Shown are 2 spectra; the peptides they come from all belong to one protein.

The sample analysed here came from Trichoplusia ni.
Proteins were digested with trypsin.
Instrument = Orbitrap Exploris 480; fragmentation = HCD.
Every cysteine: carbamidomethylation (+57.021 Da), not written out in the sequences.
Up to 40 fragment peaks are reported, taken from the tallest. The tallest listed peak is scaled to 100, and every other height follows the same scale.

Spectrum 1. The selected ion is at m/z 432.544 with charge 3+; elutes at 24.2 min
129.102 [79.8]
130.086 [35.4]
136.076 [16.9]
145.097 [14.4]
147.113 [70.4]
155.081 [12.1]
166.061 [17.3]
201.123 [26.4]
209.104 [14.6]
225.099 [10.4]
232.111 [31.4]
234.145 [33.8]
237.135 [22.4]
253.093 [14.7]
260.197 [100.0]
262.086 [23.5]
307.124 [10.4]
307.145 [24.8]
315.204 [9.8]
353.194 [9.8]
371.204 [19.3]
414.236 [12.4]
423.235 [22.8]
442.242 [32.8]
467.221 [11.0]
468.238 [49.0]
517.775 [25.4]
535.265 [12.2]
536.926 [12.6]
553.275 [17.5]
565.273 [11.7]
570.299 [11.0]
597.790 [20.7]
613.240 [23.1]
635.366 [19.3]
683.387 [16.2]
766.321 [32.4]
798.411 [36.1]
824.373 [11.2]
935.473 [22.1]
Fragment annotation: {"y1-H2O": 129.102, "y1": 147.113, "y8++": 468.238, "y7": 798.411, "y1-NH3": 130.086, "y2": 234.145, "y4": 442.242, "y9++": 517.775, "b2": 262.086, "b5": 613.240, "internal VH": 237.135, "y8": 935.473, "y10++": 597.790, "y3": 371.204, "y5-NH3": 553.275, "y6": 683.387, "internal HD": 253.093, "internal AH": 209.104, "y5": 570.299, "b5++": 307.124, "internal HS": 225.099, "y3-H2O": 353.194}
Leading candidate: TCVHDLQAHSK
P(correct): 0.99

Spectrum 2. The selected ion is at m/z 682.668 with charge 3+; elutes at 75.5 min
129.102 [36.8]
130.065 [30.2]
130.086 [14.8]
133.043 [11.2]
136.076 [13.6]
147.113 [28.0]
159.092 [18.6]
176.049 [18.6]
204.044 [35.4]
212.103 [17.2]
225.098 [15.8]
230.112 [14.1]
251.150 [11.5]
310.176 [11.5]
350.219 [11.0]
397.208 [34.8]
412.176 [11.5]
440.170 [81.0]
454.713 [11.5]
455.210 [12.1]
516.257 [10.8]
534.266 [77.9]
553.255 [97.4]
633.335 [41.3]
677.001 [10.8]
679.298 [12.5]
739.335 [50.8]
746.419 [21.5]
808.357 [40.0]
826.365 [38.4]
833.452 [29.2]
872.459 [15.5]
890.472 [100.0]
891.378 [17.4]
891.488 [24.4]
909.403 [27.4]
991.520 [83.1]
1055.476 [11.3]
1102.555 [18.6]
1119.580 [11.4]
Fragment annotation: {"y8": 890.472, "b4": 553.255, "y9": 991.520, "b3": 440.170, "y4": 534.266, "b5": 739.335, "y5": 633.335, "b6-H2O": 808.357, "b6": 826.365, "y1-H2O": 129.102, "b1": 204.044, "y3": 397.208, "y7": 833.452, "y1": 147.113, "b7-H2O": 909.403, "y6": 746.419, "a1": 176.049, "y10-NH3": 1102.555, "imm(W)": 159.092, "internal TQ-H2O": 212.103, "internal HS": 225.098, "y1-NH3": 130.086, "internal TQ": 230.112, "imm(Y)": 136.076, "b7-H2O++": 455.210, "y2": 310.176, "a3": 412.176, "internal HI": 251.150, "y10": 1119.580, "b8": 1055.476, "imm(C(cam))": 133.043, "internal VHI": 350.219, "y4-H2O": 516.257}
Leading candidate: (+43.01)-CVHIWSTQTGSLVHSYK
P(correct): 0.90

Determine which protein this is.
F-box-like/WD repeat-containing protein TBL1XR1 (LOC113492719, A0A7E5VCX7).

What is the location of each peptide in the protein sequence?
TCVHDLQAHSK (373-383), CVHIWSTQTGSLVHSYK (456-472).

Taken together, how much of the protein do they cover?
28 of its 506 residues (6%).